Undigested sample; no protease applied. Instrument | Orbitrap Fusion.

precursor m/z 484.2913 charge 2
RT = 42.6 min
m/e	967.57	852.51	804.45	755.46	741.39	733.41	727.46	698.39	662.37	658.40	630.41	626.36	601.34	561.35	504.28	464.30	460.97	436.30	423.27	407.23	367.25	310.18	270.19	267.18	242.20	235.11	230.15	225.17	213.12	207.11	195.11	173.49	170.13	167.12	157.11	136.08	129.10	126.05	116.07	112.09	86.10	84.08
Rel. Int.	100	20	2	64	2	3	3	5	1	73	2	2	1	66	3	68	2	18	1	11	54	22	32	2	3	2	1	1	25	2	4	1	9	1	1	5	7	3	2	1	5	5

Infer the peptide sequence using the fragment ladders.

Precursor m/z 484.2913 at 2+ works out to 966.568 Da neutral mass.

Series: y; read from: C-terminus; start: water plus a proton (19.018):
y1 116.07: +97.05 = P
y2 213.12: +97.05 = P
y3 310.18: +97.06 = P
y4 407.23: +97.05 = P
y5 504.28: +97.05 = P
y6 601.34: +97.06 = P
y7 698.39: +97.05 = P
Spacing between the final y ion and MH+: 269.19 = tentatively L/I + R, order unknown

Stepping through the b ions from the N-terminus, beginning from a proton (1.007):
b2 270.19: +269.18 = tentatively L/I + R, order unknown
b3 367.25: +97.06 = P
b4 464.30: +97.05 = P
b5 561.35: +97.05 = P
b6 658.40: +97.05 = P
b7 755.46: +97.06 = P
b8 852.51: +97.05 = P
MH+ less water exceeds the last b ion by 97.05, corresponding to P

Result: <269.18>PPPPPPP, incomplete where a mass is shown.

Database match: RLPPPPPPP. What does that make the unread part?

269.18 Da is RL, whose residues add up to 269.185.
Whole peptide: calculated 966.565 Da, measured 966.568.

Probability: 0.85
Alternative assignments: LRPPPPPPP 0.10
Identified fragments (top candidate): 86.10 [Imm-L/I], 112.09 [Imm-R-17], 116.07 [y1], 195.11 [y2-18], 213.12 [y2], 242.20 [a2], 270.19 [b2], 310.18 [y3], 367.25 [b3], 407.23 [y4], 436.30 [a4], 464.30 [b4], 504.28 [y5], 561.35 [b5], 601.34 [y6], 630.41 [a6], 658.40 [b6], 698.39 [y7], 727.46 [a7], 755.46 [b7], 852.51 [b8], 967.57 [precursor]